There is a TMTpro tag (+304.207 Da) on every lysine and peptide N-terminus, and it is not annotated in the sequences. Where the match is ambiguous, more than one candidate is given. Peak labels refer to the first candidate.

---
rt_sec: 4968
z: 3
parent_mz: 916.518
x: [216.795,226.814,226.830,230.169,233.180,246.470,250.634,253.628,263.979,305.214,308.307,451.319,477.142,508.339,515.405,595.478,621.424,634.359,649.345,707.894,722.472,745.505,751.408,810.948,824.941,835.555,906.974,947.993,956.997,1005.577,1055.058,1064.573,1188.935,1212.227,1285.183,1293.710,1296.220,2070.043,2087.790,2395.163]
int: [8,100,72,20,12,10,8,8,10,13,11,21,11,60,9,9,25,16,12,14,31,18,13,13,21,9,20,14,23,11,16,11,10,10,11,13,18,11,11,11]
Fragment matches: 451.319 -> y1, 508.339 -> y2, 621.424 -> y3, 722.472 -> y4, 835.555 -> y5, 649.345 -> b3, 634.359 -> b6 2+, 707.894 -> b7 2+, 751.408 -> b8 2+, 824.941 -> b9 2+, 956.997 -> b11 2+, 947.993 -> b11-H2O 2+, 1055.058 -> b13-H2O 2+, 305.214 -> cleaved tag
Rank 1: TQDKGEFSFYTLTIGK, probability 0.99
PTMs: only the fixed ones
Share of listed intensity explained: 39%
Bonds covered: 10 of 15
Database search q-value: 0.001
Protein: Outer membrane beta-barrel domain-containing protein (Bd3275, Q6MI93)
Organism: Bdellovibrio bacteriovorus
Neutral mass: 2746.532 Da

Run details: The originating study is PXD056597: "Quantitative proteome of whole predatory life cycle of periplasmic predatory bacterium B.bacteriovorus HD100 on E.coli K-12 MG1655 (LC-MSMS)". Sampled organism(s): Bdellovibrio bacteriovorus HD100. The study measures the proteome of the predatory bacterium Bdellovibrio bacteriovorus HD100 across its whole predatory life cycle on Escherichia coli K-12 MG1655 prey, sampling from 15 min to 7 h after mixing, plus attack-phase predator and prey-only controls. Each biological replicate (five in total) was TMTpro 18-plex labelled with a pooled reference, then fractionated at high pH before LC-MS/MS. Sample conditions: strain: HD100 and K-12 MG1655; material: cell pellet; genotype: wild type; medium: Ca/HEPES buffer. Protease for the digest: trypsin. These spectra were measured on Orbitrap Fusion Lumos.